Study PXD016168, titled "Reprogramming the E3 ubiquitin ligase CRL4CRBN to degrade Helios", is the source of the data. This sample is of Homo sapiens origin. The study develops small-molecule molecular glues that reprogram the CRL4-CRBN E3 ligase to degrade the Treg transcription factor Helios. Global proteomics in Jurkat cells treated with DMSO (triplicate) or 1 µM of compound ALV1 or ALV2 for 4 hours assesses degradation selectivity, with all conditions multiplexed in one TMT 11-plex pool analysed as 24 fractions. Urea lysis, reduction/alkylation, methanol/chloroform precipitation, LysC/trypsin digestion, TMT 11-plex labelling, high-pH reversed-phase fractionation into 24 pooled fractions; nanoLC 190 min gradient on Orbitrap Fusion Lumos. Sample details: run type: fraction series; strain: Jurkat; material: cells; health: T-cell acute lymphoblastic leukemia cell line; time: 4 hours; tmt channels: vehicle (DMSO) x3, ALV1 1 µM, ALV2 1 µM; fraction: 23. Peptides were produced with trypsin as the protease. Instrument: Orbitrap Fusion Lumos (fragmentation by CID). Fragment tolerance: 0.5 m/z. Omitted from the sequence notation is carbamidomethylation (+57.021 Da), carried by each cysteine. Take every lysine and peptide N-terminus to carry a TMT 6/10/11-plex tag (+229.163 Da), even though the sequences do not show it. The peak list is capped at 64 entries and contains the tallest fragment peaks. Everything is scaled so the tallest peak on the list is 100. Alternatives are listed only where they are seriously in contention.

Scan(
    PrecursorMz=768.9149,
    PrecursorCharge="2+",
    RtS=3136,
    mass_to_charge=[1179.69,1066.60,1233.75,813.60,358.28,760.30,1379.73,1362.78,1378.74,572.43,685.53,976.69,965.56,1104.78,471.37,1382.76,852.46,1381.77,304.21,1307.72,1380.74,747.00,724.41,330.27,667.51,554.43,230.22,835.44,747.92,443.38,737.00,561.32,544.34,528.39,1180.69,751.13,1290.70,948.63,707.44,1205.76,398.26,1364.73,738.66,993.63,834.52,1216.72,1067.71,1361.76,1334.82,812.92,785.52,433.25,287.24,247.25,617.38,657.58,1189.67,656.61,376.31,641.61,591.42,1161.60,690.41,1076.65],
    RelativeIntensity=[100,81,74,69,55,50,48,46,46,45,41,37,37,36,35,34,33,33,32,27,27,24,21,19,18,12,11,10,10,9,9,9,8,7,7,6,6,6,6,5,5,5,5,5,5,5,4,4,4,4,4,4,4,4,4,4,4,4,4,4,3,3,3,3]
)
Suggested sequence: QLTIQYQEER - 99%
Formula: C64[13C]4H110N17[15N]O22
Explained intensity: 73%
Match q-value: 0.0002
Neutral mass: 1535.815 Da
Residues the ladder does not order: none
Matched peaks: {"y2": 304.21, "y3": 433.25, "y4": 561.32, "y5": 724.41, "y6": 852.46, "y7": 965.56, "y8": 1066.60, "y9": 1179.69, "b1": 358.28, "b2": 471.37, "b3": 572.43, "b4": 685.53, "b5": 813.60, "b6": 976.69, "b7": 1104.78, "b8": 1233.75, "b9": 1362.78, "y2-17": 287.24, "y5-17": 707.44, "y6-18": 834.52, "y6-17": 835.44, "y9-18": 1161.60, "b3-18": 554.43, "b4-18": 667.51, "b8-17": 1216.72, "a1": 330.27, "a2": 443.38, "a4": 657.58, "a5": 785.52, "a7": 1076.65, "a8": 1205.76, "a9": 1334.82, "y4-17 or a3": 544.34, "p-18^2+": 760.30, "y8 iso1": 1067.71, "y9 iso1": 1180.69}